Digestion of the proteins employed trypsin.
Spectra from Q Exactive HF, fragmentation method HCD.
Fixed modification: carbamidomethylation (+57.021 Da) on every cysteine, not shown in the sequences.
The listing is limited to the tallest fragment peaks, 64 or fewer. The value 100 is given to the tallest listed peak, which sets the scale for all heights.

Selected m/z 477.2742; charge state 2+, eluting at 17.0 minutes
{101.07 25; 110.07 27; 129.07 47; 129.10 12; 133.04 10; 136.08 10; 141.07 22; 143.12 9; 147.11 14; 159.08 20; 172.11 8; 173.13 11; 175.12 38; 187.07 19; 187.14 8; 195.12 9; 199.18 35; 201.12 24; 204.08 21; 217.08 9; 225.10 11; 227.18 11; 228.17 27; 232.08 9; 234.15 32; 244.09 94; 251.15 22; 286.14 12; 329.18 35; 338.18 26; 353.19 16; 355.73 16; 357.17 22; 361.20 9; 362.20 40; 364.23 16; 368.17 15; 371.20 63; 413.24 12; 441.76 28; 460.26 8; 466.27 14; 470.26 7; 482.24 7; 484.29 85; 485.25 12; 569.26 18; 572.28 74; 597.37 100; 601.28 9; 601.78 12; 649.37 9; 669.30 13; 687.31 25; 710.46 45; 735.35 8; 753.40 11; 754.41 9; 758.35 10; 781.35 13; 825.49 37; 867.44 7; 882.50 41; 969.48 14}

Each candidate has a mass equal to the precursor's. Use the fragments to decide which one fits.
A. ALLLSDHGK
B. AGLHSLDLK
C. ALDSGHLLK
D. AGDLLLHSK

The answer is AGDLLLHSK, option D. Per candidate, the matched b and y ions number 3 for A, 6 for B, 3 for C and 15 for D.

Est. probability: 99%
Annotation:
m/z 597.37: y5
m/z 244.09: b3
m/z 484.29: y4
m/z 371.20: y3
m/z 129.07: b2
m/z 710.46: y6
m/z 882.50: y8
m/z 825.49: y7
m/z 329.18: a4
m/z 199.18: internal LL-28
m/z 234.15: y2
m/z 441.76: y8^2
m/z 110.07: imm(H)
m/z 338.18: internal LHS
m/z 101.07: a2
m/z 357.17: b4
m/z 251.15: internal LH
m/z 353.19: y3-18
m/z 355.73: y6^2
m/z 364.23: internal LLH
m/z 147.11: y1
m/z 466.27: y4-18
m/z 286.14: internal GDL
m/z 129.10: y1-18
m/z 413.24: y7^2
m/z 227.18: internal LL
m/z 225.10: internal HS
m/z 470.26: b5